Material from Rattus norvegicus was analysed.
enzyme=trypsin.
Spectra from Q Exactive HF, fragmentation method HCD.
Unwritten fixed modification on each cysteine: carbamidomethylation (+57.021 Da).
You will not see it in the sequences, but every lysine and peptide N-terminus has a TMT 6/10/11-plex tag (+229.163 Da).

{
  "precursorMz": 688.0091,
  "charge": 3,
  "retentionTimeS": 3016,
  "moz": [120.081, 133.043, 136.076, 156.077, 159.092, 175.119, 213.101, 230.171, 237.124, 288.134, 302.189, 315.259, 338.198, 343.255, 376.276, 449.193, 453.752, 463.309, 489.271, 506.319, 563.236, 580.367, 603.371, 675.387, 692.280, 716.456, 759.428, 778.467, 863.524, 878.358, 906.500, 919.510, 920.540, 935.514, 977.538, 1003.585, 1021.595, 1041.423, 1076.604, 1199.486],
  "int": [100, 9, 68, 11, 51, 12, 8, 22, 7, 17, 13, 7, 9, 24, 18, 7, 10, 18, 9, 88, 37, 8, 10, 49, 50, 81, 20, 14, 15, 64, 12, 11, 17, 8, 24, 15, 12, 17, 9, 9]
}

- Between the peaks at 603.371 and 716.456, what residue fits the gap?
  A difference of 113.085 is observed; it matches leucine or isoleucine (L/I), residue mass 113.084.

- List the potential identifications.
    IYPIFGTYWENCNR, confident

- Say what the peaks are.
  - 120.081: immonium F
- 133.043: immonium C(cam)
- 136.076: immonium Y
- 159.092: immonium W
- 175.119: y1
- 230.171: cleaved tag
- 315.259: a1
- 343.255: b1
- 449.193: y3
- 506.319: b2
- 563.236: y4
- 603.371: b3
- 692.280: y5
- 716.456: b4
- 863.524: b5
- 878.358: y6
- 920.540: b6
- 1003.585: b7-H2O
- 1021.595: b7
- 1041.423: y7
- 1199.486: y9

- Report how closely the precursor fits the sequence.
  With a calculated m/z of 688.0067, the error comes to +3.6 ppm.

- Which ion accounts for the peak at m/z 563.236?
  That's y4 at m/z 563.236, in other words the last 4 residues (NCNR), charge 1+.